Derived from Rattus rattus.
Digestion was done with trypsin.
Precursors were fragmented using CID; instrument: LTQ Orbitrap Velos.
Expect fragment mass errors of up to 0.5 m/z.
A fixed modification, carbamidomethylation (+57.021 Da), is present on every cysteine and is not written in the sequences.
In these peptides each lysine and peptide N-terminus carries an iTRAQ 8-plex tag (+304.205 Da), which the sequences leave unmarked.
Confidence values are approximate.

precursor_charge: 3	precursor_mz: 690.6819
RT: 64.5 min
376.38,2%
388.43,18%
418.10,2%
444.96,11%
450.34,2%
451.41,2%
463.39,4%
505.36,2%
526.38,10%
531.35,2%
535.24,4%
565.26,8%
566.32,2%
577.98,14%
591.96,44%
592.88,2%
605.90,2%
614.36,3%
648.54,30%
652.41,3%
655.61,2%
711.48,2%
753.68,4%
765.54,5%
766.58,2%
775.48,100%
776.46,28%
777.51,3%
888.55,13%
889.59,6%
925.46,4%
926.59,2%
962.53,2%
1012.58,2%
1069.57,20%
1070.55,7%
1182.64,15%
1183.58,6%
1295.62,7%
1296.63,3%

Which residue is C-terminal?
Arginine (R).

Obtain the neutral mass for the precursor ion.
Result 2069.024 Da; calc: (m/z − 1.00728) × 3.

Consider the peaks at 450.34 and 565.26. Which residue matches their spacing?
The spacing comes out at 114.92. That corresponds to aspartate (D), residue mass 115.03.

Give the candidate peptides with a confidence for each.
AEM(+15.99)ICSGILPIDQM(+15.99)R
Confidence: 0.99

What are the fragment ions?
450.34 y(3)+, 565.26 y(4)+, 775.48 y(6)+, 388.43 y(6)++, 888.55 y(7)+, 444.96 y(7)++, 376.38 b(1)+, 505.36 b(2)+, 652.41 b(3)+, 765.54 b(4)+, 925.46 b(5)+, 463.39 b(5)++, 1012.58 b(6)+, 1069.57 b(7)+, 535.24 b(7)++, 1182.64 b(8)+, 591.96 b(8)++, 1295.62 b(9)+, 648.54 b(9)++, 753.68 b(11)++, 526.38 b(7)-H2O++, 566.32 y(4)+ iso1, 766.58 b(4)+ iso1, 776.46 y(6)+ iso1, 889.59 y(7)+ iso1, 926.59 b(5)+ iso1, 1070.55 b(7)+ iso1, 1183.58 b(8)+ iso1, 1296.63 b(9)+ iso1

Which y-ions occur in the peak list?
y3, y4, y6 and y7.

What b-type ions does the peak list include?
b1, b2, b3, b4, b5, b6, b7, b8, b9 and b11.

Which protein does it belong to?
Large subunit GTPase 1 homolog (Lsg1, Q5BJT6, Rattus norvegicus), residues 448 to 462.

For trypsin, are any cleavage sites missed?
Zero missed sites.